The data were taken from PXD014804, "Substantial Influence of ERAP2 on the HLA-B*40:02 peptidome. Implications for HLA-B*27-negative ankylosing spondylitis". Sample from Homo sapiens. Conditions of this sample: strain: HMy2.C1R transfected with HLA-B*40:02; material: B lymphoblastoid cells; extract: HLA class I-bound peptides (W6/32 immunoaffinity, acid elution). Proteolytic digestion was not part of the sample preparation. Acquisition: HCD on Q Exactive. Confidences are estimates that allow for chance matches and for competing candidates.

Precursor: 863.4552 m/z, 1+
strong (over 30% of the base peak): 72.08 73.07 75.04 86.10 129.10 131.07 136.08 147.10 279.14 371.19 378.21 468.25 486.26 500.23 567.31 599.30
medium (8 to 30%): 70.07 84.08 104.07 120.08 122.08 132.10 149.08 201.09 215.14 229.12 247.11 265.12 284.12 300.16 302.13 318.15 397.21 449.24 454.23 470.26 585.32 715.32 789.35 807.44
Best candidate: AETIAVM(ox)L
Est. probability: 99%
Alternatives: nothing close
Molecular formula: C37H66N8O13S | Monoisotopic mass: 862.4470 Da | Error: +1.1 ppm | Cleavages seen: 6 of 7 | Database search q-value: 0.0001 | Source protein: Protein TALPID3 (KIAA0586, Q9BVV6) | Precursor neutral mass: 862.448 Da
Peak identities:
immonium L/I 86.10
y2 279.14
y3 378.21
immonium V 72.08
b5 486.26
b5-18 468.25
b6-18 567.31
b3 302.13
int AVM(ox) 318.15
y4 449.24
b4-18 397.21
b6 585.32
b2 201.09
y1 132.10
y2-64 215.14